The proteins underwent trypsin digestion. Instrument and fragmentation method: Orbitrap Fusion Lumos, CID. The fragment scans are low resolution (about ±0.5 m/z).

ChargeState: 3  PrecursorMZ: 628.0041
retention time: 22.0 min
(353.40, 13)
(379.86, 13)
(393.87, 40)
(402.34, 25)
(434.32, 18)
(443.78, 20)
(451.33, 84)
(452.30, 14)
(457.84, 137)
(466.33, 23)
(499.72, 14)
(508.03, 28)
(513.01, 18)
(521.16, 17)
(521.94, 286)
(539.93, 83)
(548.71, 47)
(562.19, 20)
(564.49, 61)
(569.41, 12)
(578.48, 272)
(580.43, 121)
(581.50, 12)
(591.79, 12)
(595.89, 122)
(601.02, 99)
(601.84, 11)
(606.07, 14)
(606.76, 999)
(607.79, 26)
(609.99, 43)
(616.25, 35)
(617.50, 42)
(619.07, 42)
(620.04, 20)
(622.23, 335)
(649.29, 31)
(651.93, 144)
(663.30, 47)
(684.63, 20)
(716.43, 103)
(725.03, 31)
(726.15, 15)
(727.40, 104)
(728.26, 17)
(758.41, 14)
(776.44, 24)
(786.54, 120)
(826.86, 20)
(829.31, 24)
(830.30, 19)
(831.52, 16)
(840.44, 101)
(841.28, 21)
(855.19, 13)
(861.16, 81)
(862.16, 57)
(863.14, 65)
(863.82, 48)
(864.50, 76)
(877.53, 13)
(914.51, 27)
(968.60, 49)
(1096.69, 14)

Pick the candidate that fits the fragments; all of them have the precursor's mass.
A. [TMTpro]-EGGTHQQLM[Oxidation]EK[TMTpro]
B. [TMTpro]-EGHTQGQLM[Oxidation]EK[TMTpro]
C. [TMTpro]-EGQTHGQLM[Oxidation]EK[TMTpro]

[TMTpro]-EGGTHQQLM[Oxidation]EK[TMTpro], listed as A. Matched ions (b and y): 19 for A, 14 for B and 16 for C.

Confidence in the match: 99%
Fragment matches: prec-H2O+++ at 622.23, b7++ at 521.94, b8++ at 578.48, b9++ at 651.93, b6++ at 457.84, y2+ at 580.43, b5+ at 786.54, y3+ at 727.40, y4+ at 840.44, y1+ at 451.33, y6-H2O++ at 539.93, y5+ at 968.60, y7++ at 617.50, b5++ at 393.87, y10++ at 725.03, b4+ at 649.29, b6+ at 914.51, y4+ 13C at 841.28, y3+ 13C at 728.26, y6+ at 1096.69, y1+ 13C at 452.30, y2+ 13C at 581.50